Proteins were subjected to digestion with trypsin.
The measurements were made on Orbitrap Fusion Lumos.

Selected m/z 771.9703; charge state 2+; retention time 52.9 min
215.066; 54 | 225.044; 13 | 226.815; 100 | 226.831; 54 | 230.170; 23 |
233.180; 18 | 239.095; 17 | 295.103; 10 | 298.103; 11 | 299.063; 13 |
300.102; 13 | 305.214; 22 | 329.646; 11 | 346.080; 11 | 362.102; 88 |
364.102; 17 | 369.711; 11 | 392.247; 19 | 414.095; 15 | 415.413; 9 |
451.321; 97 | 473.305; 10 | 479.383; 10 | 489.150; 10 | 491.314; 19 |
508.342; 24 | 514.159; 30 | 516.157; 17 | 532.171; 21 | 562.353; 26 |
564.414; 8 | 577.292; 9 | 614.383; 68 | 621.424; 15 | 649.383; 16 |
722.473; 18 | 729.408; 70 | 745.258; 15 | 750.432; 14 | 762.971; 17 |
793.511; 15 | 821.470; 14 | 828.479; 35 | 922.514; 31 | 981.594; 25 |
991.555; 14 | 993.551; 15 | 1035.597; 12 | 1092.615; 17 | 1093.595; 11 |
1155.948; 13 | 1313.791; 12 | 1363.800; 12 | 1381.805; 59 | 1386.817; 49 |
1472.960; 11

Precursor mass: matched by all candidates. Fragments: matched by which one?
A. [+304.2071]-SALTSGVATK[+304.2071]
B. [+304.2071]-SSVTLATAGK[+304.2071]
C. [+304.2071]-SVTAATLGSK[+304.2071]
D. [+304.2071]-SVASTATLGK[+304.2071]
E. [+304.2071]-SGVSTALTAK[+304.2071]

D

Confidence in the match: 99%
Marked peaks:
y1: 451.321
y2: 508.342
y3: 621.424
y4: 722.473
y5: 793.511
y7: 981.594
b1: 392.247
b2: 491.314
b3: 562.353
b4: 649.383
b5: 750.432
b6: 821.470
b7: 922.514
b8: 1035.597
b9: 1092.615
b2-H2O: 473.305
prec-H2O++: 762.971
tag ion: 305.214